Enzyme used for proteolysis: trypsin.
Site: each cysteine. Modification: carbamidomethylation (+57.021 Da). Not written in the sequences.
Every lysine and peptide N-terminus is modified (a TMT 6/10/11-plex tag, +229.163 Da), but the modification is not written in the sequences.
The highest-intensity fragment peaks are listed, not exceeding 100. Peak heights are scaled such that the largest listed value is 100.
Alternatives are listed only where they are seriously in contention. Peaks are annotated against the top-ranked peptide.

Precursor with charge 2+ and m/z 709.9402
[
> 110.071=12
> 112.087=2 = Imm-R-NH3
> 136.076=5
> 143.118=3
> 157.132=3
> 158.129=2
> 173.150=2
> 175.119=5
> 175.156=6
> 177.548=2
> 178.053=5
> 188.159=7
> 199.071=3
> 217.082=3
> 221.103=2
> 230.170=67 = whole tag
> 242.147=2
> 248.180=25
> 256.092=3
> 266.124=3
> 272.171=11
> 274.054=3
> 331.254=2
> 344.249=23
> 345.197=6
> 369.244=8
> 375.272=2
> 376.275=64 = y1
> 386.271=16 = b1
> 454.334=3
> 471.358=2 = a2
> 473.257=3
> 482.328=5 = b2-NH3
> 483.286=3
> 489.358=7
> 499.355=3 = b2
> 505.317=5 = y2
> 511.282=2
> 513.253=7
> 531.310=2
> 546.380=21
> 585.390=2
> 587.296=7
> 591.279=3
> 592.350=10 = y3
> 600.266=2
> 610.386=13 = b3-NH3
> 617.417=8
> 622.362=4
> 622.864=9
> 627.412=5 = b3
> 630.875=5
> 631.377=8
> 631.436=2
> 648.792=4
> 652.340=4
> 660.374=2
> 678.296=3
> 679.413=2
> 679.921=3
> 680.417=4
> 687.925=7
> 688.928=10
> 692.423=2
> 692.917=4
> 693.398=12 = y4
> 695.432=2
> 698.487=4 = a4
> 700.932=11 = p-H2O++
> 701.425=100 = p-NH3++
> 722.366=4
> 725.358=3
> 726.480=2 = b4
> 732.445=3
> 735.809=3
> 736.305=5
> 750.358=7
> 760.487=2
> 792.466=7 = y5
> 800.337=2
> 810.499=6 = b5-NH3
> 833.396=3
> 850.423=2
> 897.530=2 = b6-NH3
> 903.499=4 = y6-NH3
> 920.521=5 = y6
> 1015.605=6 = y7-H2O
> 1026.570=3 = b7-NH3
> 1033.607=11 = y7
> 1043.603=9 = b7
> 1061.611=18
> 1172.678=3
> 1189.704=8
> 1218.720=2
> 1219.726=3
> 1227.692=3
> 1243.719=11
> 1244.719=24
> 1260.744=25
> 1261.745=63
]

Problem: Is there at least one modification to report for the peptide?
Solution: No modification to report.

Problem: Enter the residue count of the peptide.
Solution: 8 amino acid residues.

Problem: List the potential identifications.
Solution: RLQVTSEK [high]

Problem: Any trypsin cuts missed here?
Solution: 1, namely after R1.